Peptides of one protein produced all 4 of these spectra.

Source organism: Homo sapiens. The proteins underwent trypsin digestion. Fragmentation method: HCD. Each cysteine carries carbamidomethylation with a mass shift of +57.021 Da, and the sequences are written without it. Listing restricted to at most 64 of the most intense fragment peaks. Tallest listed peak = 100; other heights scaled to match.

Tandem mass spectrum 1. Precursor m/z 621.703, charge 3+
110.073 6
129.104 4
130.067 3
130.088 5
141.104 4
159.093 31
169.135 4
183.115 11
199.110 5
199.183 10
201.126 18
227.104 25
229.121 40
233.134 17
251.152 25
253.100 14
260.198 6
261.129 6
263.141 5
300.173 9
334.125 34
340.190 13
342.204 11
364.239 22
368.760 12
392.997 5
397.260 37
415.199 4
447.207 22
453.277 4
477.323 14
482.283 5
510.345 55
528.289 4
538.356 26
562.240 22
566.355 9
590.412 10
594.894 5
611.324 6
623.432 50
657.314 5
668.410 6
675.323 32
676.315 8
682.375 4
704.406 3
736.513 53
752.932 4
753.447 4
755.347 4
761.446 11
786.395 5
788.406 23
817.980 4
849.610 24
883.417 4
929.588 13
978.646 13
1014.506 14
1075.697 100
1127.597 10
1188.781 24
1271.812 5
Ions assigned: 260.198 [y2+]; 397.260 [y3+]; 510.345 [y4+]; 623.432 [y5+]; 736.513 [y6+]; 368.760 [y6++]; 849.610 [y7+]; 978.646 [y8+]; 1075.697 [y9+]; 538.356 [y9++]; 1188.781 [y10+]; 594.894 [y10++]; 668.410 [y11++]; 761.446 [y12++]; 229.121 [b2+]; 342.204 [b3+]; 528.289 [b4+]; 675.323 [b5+]; 788.406 [b6+]; 1014.506 [b8+]; 1127.597 [b9+]; 129.104 [y1-H2O+]; 130.088 [y1-NH3+]; 1271.812 [y11-CH4SO+]; 752.932 [y12-NH3++]; 611.324 [b5-CH4SO+]; 657.314 [b5-H2O+]; 201.126 [a2+]; 199.110 [internal-PE-CO]; 227.104 [internal-PE]; 233.134 [internal-M(ox)L-CO]; 251.152 [internal-IH]; 261.129 [internal-M(ox)L]; 300.173 [internal-LW]; 334.125 [internal-WM(ox)]; 340.190 [internal-LPE]; 364.239 [internal-IIH]; 415.199 [internal-DLW]; 447.207 [internal-LWM(ox)]; 453.277 [internal-LPEI]; 477.323 [internal-LIIH]; 562.240 [internal-DLWM(ox)]; 110.073 [immonium H]; 159.093 [immonium W]
Interpretation: LDLWM(ox)LPEILIIHLK
How sure: 0.99

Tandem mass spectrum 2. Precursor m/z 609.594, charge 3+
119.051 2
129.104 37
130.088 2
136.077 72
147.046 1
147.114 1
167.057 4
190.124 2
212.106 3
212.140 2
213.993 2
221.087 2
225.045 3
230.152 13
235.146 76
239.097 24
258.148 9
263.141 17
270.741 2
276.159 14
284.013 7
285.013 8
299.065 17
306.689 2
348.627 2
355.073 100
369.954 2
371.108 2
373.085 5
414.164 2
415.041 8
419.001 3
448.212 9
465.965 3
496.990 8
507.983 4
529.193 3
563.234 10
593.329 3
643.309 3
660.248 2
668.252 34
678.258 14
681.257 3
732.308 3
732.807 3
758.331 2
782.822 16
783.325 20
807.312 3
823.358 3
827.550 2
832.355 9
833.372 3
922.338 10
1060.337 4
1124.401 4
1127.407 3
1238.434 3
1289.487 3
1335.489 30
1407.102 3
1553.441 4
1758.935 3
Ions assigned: 147.114 [y1+]; 276.159 [y2+]; 448.212 [y4+]; 563.234 [y5+]; 678.258 [y6+]; 807.312 [y7+]; 922.338 [y8+]; 1124.401 [y10+]; 1238.434 [y11+]; 1335.489 [y12+]; 668.252 [y12++]; 732.308 [y13++]; 782.822 [y14++]; 832.355 [y15++]; 263.141 [b2+]; 129.104 [y1-H2O+]; 130.088 [y1-NH3+]; 258.148 [y2-H2O+]; 660.248 [y6-H2O+]; 823.358 [y15-H2O++]; 235.146 [a2+]; 212.106 [internal-PN]; 212.140 [internal-TK-H2O]; 230.152 [internal-TK]; 414.164 [internal-PNSD]; 529.193 [internal-PNSDD]; 136.077 [immonium Y]; 732.807 [y13++ isotope]; 783.325 [y14++ isotope]
Interpretation: YVTKPNSDDEDDGDEK
How sure: 0.99

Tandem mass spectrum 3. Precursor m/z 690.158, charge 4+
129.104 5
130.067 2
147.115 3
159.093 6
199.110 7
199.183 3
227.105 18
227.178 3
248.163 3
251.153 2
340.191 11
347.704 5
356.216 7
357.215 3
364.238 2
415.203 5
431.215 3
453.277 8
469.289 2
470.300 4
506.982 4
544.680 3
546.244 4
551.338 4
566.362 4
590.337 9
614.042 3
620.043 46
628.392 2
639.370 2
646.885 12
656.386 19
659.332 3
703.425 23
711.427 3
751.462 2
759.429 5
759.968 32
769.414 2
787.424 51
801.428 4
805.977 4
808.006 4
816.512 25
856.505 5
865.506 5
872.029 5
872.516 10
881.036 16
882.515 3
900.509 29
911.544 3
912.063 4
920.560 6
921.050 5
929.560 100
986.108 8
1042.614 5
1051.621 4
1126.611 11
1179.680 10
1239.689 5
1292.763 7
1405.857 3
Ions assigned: 147.115 [y1+]; 248.163 [y2+]; 801.428 [y6+]; 1042.614 [y8+]; 1179.680 [y9+]; 590.337 [y9++]; 1292.763 [y10+]; 646.885 [y10++]; 1405.857 [y11+]; 703.425 [y11++]; 469.289 [y11+++]; 759.968 [y12++]; 506.982 [y12+++]; 816.512 [y13++]; 544.680 [y13+++]; 881.036 [y14++]; 929.560 [y15++]; 620.043 [y15+++]; 986.108 [y16++]; 1051.621 [y17++]; 357.215 [b3+]; 470.300 [b4+]; 656.386 [b5+]; 787.424 [b6+]; 900.509 [b7+]; 1126.611 [b9+]; 1239.689 [b10+]; 129.104 [y1-H2O+]; 751.462 [y12-NH3++]; 808.006 [y13-NH3++]; 872.029 [y14-H2O++]; 872.516 [y14-NH3++]; 920.560 [y15-H2O++]; 921.050 [y15-NH3++]; 340.191 [b3-NH3+]; 453.277 [b4-NH3+]; 769.414 [b6-H2O+]; 882.515 [b7-H2O+]; 628.392 [a5+]; 759.429 [a6+]; 199.110 [internal-PE-CO]; 199.183 [internal-IL-CO]; 227.105 [internal-PE]; 227.178 [internal-IL]; 251.153 [internal-IH]; 364.238 [internal-IIH]; 415.203 [internal-DLW]; 431.215 [internal-LWM]; 546.244 [internal-DLWM]; 566.362 [internal-PEILI]; 159.093 [immonium W]
Interpretation: KLDLWMLPEILIIHLKRFSYTK
How sure: 0.99

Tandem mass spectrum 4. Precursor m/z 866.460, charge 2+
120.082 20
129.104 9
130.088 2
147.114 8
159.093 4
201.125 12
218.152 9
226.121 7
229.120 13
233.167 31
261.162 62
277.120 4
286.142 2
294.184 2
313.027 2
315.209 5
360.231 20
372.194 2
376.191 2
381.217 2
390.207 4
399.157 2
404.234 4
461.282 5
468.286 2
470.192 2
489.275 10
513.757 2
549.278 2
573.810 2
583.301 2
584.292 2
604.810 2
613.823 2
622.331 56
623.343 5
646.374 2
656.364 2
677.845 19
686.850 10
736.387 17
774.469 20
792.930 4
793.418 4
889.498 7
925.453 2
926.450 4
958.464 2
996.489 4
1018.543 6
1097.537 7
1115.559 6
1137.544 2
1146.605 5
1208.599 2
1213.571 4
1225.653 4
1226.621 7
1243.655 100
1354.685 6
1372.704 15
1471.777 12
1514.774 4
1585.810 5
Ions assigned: 147.114 [y1+]; 218.152 [y2+]; 404.234 [y3+]; 774.469 [y6+]; 889.498 [y7+]; 1018.543 [y8+]; 1146.605 [y9+]; 573.810 [y9++]; 1243.655 [y10+]; 622.331 [y10++]; 1372.704 [y11+]; 686.850 [y11++]; 1471.777 [y12+]; 736.387 [y12++]; 792.930 [y13++]; 261.162 [b2+]; 360.231 [b3+]; 489.275 [b4+]; 958.464 [b8+]; 1514.774 [b12+]; 1585.810 [b13+]; 793.418 [b13++]; 129.104 [y1-H2O+]; 130.088 [y1-NH3+]; 201.125 [y2-NH3+]; 1225.653 [y10-H2O+]; 1226.621 [y10-NH3+]; 613.823 [y10-NH3++]; 1354.685 [y11-H2O+]; 677.845 [y11-H2O++]; 233.167 [a2+]; 461.282 [a4+]; 226.121 [internal-PQ]; 229.120 [internal-VE]; 470.192 [internal-PQED]; 120.082 [immonium F]; 159.093 [immonium W]
Interpretation: FLVEPQEDTRLWAK
How sure: 0.99

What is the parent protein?
Ubiquitin carboxyl-terminal hydrolase 11 (USP11, P51784).

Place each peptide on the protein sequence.
FLVEPQEDTRLWAK (232-245), YVTKPNSDDEDDGDEK (642-657), KLDLWMLPEILIIHLKRFSYTK (814-835), LDLWMLPEILIIHLK (815-829).

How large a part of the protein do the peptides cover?
52/963 residues (5%).